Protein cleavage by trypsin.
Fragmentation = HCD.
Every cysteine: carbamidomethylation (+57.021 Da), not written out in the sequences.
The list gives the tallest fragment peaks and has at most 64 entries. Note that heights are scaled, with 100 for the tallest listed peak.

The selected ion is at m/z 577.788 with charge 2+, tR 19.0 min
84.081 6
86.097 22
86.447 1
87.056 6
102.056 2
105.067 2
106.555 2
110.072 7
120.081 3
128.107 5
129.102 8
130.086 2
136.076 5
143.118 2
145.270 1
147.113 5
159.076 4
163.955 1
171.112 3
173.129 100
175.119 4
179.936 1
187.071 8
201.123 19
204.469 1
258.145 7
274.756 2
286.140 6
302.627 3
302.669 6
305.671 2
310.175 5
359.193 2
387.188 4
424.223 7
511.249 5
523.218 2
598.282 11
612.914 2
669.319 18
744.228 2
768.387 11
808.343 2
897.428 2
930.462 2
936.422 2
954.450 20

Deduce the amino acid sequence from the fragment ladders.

At charge 2+, a precursor m/z of 577.788 gives a neutral mass of 1153.561 Da.

y series, reading in from the C-terminus, initial value water plus a proton (19.018):
y1 147.113: +128.095 = K
y2 310.175: +163.062 = Y
y3 424.223: +114.048 = N
y4 511.249: +87.026 = S
y5 598.282: +87.033 = S
y6 669.319: +71.037 = A
y7 768.387: +99.068 = V
y8 897.428: +129.041 = E
y9 954.450: +57.022 = G
Gap between the last y ion and the whole peptide (MH+): 200.12 = possibly L/I + S, or T + V (order not shown)

The b series is read from the N-terminus and starts from a proton (1.007):
b2 201.123: +200.116 = possibly L/I + S, or T + V (order not shown)
b3 258.145: +57.022 = G
b4 387.188: +129.043 = E

Sequence with mass gaps: [gap 200.116]GEVASSNYK.

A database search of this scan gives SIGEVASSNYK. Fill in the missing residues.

200.116: SI, 200.116 by calculation
Peptide mass: 1153.562 Da (calculated).

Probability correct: 0.99
Peak assignments:
y1 147.11
y2 310.18
y3 424.22
y4 511.25
y5 598.28
y6 669.32
y7 768.39
y8 897.43
y9 954.45
b2 201.12
b3 258.15
b4 387.19
y1-H2O 129.10
y1-NH3 130.09
a2 173.13
a4 359.19
internal IG-CO 143.12
internal AS 159.08
internal IG 171.11
internal GE 187.07
internal GEV 286.14
Imm-K-NH3 84.08
Imm-L/I 86.10
Imm-N 87.06
Imm-E 102.06
Imm-Y 136.08